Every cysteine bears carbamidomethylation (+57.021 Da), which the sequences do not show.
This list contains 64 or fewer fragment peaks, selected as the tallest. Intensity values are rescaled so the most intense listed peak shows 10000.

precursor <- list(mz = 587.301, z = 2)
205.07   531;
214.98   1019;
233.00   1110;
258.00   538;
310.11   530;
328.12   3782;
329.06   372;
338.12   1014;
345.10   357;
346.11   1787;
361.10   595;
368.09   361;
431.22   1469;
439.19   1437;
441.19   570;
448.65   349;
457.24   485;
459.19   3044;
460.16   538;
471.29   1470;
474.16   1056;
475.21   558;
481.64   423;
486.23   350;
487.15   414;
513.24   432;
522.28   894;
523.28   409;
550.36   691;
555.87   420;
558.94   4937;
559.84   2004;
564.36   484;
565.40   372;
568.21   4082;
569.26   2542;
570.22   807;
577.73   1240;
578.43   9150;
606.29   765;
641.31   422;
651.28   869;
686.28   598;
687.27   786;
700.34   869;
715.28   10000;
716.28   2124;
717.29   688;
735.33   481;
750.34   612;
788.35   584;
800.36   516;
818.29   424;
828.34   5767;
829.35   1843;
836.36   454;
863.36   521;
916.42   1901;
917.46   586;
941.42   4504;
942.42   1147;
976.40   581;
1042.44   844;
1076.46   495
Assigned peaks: {"338.12": "y2", "439.19": "y3", "568.21": "y4", "715.28": "y5", "828.34": "y6", "941.42": "y7", "471.29": "y7++", "1042.44": "y8", "233.00": "b2", "346.11": "b3", "459.19": "b4", "606.29": "b5", "735.33": "b6", "836.36": "b7", "214.98": "b2-H2O", "328.12": "b3-H2O", "441.19": "b4-H2O", "818.29": "b7-H2O", "205.07": "a2", "431.22": "a4", "578.43": "prec-H2O++", "460.16": "b4 isotope", "716.28": "y5 isotope", "829.35": "y6 isotope", "942.42": "y7 isotope"}
Best candidate: MTILFETYR
Assignment confidence: 99%
Elemental formula: C54H84N12O15S | Explained intensity: 65% | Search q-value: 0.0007 | Termini: one end was not made by the enzyme | Stretches of unproven order: Y8-R9

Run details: Measured on Orbitrap Fusion ETD (CID). Fragment masses are of low resolution, good to about 0.5 m/z. No biological sample was used; the peptides were synthesised.